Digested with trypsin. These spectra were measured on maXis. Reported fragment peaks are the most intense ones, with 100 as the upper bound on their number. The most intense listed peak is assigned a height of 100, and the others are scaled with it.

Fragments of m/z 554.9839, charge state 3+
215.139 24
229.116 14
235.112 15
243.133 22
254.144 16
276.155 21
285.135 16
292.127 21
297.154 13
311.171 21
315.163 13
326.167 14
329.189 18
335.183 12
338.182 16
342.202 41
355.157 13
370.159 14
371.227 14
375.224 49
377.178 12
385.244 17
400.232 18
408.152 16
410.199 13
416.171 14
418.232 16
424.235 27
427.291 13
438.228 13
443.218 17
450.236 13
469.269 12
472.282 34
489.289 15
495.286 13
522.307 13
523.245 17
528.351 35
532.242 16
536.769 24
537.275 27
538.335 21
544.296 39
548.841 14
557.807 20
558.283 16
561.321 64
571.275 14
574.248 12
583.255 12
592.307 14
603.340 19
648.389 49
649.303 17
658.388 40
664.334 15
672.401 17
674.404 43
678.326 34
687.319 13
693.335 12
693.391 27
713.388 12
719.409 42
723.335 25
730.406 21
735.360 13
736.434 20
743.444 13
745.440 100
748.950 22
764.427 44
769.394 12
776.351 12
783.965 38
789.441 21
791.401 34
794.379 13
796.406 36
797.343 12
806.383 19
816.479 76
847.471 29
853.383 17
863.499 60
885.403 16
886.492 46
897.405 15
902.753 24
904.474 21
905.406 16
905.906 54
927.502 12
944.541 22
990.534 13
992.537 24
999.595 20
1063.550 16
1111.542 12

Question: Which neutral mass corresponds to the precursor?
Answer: Taking the proton mass 1.00728 off the m/z and then multiplying by 3 gives 1661.930 Da.

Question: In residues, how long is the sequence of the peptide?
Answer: 15 residues.

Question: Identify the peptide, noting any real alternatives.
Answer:
* KINTVYQAALSVVEK | confident, 99%

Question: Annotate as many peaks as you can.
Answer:
- 745.440: y7
- 816.479: y8
- 561.321: y5
- 375.224: y3
- 674.404: y6
- 719.409: b6
- 544.296: y5-NH3
- 847.471: b7
- 424.235: b7(2+)
- 944.541: y9
- 538.335: b5-H2O
- 276.155: y2
- 400.232: y8-NH3(2+)
- 329.189: y6-NH3(2+)
- 371.227: internal-ALSV
- 315.163: internal-NTV
- 297.154: internal-NTV-H2O
- 927.502: y9-NH3

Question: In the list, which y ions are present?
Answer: y2, y3, y5, y6, y7, y8 and y9.